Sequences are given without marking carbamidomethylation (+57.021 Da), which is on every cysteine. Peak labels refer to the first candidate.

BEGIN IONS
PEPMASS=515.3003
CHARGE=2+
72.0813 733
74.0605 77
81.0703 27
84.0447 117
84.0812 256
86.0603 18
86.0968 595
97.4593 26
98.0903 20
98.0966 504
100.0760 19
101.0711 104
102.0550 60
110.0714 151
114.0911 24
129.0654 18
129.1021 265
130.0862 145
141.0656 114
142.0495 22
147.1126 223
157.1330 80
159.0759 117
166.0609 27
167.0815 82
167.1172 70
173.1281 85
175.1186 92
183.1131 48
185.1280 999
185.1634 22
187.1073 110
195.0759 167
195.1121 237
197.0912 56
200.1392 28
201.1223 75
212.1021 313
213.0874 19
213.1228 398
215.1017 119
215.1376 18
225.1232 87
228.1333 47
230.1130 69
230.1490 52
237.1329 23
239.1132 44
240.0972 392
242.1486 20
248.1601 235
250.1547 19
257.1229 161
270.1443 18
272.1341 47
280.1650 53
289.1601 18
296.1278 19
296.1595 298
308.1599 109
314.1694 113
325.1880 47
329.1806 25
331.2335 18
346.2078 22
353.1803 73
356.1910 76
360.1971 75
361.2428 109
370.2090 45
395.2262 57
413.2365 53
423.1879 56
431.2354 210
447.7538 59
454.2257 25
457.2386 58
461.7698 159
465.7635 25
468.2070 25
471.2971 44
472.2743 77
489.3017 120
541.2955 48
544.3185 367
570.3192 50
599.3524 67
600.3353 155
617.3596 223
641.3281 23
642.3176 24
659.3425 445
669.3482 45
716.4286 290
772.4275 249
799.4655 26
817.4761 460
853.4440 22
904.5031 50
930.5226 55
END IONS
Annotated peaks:
147.1126: y_1
248.1601: y_2
361.2428: y_3
489.3017: y_4
617.3596: y_5
716.4286: y_6
817.4761: y_7
904.5031: y_8
213.1228: b_2
314.1694: b_3
413.2365: b_4
541.2955: b_5
669.3482: b_6
129.1021: y_1-H2O
130.0862: y_1-NH3
230.1490: y_2-H2O
472.2743: y_4-NH3
599.3524: y_5-H2O
600.3353: y_5-NH3
799.4655: y_7-H2O
195.1121: b_2-H2O
296.1595: b_3-H2O
395.2262: b_4-H2O
98.0966: a_1
185.1280: a_2
173.1281: int. TV-CO
183.1131: int. TV-H2O
200.1392: int. VQ-CO
201.1223: int. TV
215.1376: int. LT
228.1333: int. VQ
242.1486: int. QL
257.1229: int. QQ
329.1806: int. TVQ
356.1910: int. VQQ
370.2090: int. QQL
457.2386: int. TVQQ
72.0813: imm(V)
74.0605: imm(T)
84.0447: imm(Q-NH3)
84.0812: imm(K-NH3)
86.0968: imm(L/I)
101.0711: imm(Q)
Best candidate: [+26.0157]-VSTVQQLTK
Estimated confidence: 75%

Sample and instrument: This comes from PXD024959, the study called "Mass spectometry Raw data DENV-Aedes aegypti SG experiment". The study covers Aedes aegypti and Dengue virus. Digestion of the proteins employed trypsin.